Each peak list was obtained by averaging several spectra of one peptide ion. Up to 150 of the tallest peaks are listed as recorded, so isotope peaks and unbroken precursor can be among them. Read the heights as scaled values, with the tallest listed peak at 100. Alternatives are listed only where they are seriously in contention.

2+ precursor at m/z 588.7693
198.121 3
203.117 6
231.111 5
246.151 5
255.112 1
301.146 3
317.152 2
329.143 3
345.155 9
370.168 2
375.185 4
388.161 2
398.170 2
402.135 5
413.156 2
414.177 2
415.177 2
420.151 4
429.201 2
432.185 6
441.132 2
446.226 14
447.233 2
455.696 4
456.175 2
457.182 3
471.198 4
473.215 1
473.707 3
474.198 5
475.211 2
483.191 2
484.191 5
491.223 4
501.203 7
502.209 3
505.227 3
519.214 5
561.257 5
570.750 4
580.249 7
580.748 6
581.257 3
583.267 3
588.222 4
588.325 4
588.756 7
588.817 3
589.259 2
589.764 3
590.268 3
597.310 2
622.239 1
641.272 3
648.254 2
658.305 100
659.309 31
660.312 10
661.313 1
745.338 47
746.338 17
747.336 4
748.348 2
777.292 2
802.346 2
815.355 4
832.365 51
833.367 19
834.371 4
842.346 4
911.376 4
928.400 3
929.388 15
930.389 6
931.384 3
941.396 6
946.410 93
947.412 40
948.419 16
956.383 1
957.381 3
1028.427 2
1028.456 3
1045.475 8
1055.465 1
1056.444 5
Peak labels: y2 (246.151), y3 (375.185), y4 (446.226), y5 (561.257), y6 (658.305), y7 (745.338), y8 (832.365), y9 (946.410), y9^2+ (473.707), y10 (1045.475), b2 (231.111), b3 (345.155), b4 (432.185), b5 (519.214), b8 (802.346), y4-NH3 (429.201), y6-NH3 (641.272), y8-NH3 (815.355), y9-H2O (928.400), y9-NH3 (929.388), y10-NH3 (1028.456), b4-H2O (414.177), b5-H2O (501.203), a2 (203.117), a3 (317.152), a5 (491.223), parent-NH3^2+ (580.249), parent^2+ (588.756), int VNS (301.146), int PDAE (413.156), int PDAEA (484.191), y4 isotope (447.233), b5-H2O isotope (502.209), parent-NH3^2+ isotope (580.748), parent-NH3^2+ 2nd isotope (581.257), parent^2+ isotope (589.259), y6 isotope (659.309), y6 2nd isotope (660.312), y6 3rd isotope (661.313), y7 isotope (746.338), y7 2nd isotope (747.336), y7 3rd isotope (748.348), y8 isotope (833.367), y8 2nd isotope (834.371), y9-NH3 isotope (930.389), y9-NH3 2nd isotope (931.384), y9 isotope (947.412), y9 2nd isotope (948.419)
Candidates, best first:
  MVNSSPDAEAR 0.99
Molecular formula: C46H77N15O19S; Calculated mass: 1175.5241 Da; Matched intensity: 85%; Bonds covered: 9 of 10

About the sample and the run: The sample was taken from Zea mays. Fragmentation = CID.